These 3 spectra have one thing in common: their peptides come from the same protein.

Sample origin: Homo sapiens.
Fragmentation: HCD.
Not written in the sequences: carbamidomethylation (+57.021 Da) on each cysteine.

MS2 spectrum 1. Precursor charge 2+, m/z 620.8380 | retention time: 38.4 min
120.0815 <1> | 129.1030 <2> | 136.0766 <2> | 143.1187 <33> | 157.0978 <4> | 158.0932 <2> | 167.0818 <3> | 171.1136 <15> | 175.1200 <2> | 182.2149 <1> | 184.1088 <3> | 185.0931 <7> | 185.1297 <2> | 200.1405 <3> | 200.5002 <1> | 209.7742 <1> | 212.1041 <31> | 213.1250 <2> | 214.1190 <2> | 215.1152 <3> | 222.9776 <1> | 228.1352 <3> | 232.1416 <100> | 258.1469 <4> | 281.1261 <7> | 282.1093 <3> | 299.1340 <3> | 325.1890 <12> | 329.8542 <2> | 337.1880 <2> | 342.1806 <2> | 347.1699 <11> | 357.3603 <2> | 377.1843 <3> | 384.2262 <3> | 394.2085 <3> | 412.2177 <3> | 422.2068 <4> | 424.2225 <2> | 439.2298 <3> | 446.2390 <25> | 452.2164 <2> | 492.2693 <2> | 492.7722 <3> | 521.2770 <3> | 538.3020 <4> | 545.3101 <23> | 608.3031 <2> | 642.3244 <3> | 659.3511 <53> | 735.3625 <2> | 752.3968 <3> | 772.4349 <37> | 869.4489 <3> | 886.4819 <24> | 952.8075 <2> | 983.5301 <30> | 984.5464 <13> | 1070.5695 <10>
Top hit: GISPNLNVVDGR - 99%
Fragment assignments:
mz,ion
232.1416,y2
659.3511,y6
772.4349,y7
143.1187,a2
212.1041,internal PN
983.5301,y9
446.2390,y4
886.4819,y8
545.3101,y5
171.1136,b2
325.1890,internal PNL
347.1699,y3
1070.5695,y10
185.0931,internal SP
157.0978,internal SP-CO
538.3020,internal PNLNV
258.1469,b3
642.3244,y6-NH3
439.2298,internal PNLN
869.4489,y8-NH3
167.0818,internal SP-H2O
184.1088,internal PN-CO
492.7722,y9++ isotope
228.1352,internal NL
200.1405,internal NL-CO
215.1152,y2-NH3
492.2693,y9++
175.1200,y1
158.0932,y1-NH3
452.2164,b5-NH3
342.1806,internal NLN
337.1880,b4-H2O
214.1190,internal NV

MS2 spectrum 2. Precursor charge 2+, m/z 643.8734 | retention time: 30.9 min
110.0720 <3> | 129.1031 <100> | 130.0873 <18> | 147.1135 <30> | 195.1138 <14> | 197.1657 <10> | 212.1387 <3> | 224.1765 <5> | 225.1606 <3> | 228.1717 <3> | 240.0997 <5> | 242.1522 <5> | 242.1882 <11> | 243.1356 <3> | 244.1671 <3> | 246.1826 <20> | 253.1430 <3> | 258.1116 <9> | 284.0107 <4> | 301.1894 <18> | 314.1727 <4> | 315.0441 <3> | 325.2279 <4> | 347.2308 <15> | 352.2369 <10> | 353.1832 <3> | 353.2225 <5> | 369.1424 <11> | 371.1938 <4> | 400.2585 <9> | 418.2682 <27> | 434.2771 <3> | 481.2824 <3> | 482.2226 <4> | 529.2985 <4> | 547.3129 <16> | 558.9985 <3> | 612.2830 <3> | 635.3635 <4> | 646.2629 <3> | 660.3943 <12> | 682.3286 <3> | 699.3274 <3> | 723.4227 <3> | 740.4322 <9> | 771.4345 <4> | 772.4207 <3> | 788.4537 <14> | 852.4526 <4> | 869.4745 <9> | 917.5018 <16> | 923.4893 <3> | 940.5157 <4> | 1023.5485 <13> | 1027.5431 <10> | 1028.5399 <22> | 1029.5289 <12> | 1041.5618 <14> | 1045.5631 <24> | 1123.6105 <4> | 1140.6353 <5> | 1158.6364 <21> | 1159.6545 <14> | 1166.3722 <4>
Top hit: KLQEQLEATVK - 99%
Fragment assignments:
mz,ion
129.1031,y1-H2O
147.1135,y1
418.2682,y4
1045.5631,y9
1028.5399,y9-NH3
1158.6364,y10
246.1826,y2
130.0873,y1-NH3
917.5018,y8
547.3129,y5
347.2308,y3
788.4537,y7
1041.5618,b9
1023.5485,b9-H2O
660.3943,y6
242.1882,b2
1027.5431,y9-H2O
352.2369,b3-H2O
400.2585,y4-H2O
740.4322,b6
869.4745,b7
258.1116,internal QE
240.0997,internal QE-H2O
1140.6353,b10
224.1765,b2-H2O
353.2225,b3-NH3
242.1522,internal LQ
940.5157,b8
314.1727,b5++
371.1938,internal LQE
771.4345,y7-NH3
852.4526,b7-NH3
529.2985,y5-H2O
635.3635,precursor-NH3++
1123.6105,b10-NH3
353.1832,internal LQE-H2O
225.1606,b2-NH3
243.1356,internal LE
228.1717,y2-H2O
923.4893,b8-NH3
481.2824,b4-H2O

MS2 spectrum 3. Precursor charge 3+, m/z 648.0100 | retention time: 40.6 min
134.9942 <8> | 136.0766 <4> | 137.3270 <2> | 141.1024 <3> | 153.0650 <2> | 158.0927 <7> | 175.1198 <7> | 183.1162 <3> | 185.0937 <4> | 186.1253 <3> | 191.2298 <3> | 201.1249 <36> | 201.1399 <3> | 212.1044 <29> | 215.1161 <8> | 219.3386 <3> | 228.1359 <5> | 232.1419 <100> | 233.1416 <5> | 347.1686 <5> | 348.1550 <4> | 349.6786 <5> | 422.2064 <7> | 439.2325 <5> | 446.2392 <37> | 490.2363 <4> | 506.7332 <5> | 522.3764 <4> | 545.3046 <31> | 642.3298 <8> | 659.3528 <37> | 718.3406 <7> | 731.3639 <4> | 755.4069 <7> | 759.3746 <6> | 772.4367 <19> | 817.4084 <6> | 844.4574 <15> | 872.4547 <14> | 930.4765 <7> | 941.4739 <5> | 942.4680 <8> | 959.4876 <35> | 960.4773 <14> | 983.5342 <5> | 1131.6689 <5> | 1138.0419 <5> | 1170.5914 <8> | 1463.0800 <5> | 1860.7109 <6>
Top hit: [Carbamyl]-SNTIRSGISPNLNVVDGR - 99%
Fragment assignments:
mz,ion
232.1419,y2
446.2392,y4
659.3528,y6
201.1249,internal IS
959.4876,b9
545.3046,y5
212.1044,internal PN
772.4367,y7
872.4547,b8
642.3298,b12++
942.4680,b9-NH3
1170.5914,b11
215.1161,y2-NH3
755.4069,y7-NH3
175.1198,y1
158.0927,y1-NH3
759.3746,b7
941.4739,b9-H2O
439.2325,internal PNLN
983.5342,y9
347.1686,y3
228.1359,internal NL
185.0937,internal SP

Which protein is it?
Spindle assembly abnormal protein 6 homolog (SASS6, Q6UVJ0).

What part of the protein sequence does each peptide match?
KLQEQLEATVK (445-455), SNTIRSGISPNLNVVDGR (502-519), GISPNLNVVDGR (508-519).

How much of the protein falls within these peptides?
29 of 657 residues, which is 4%.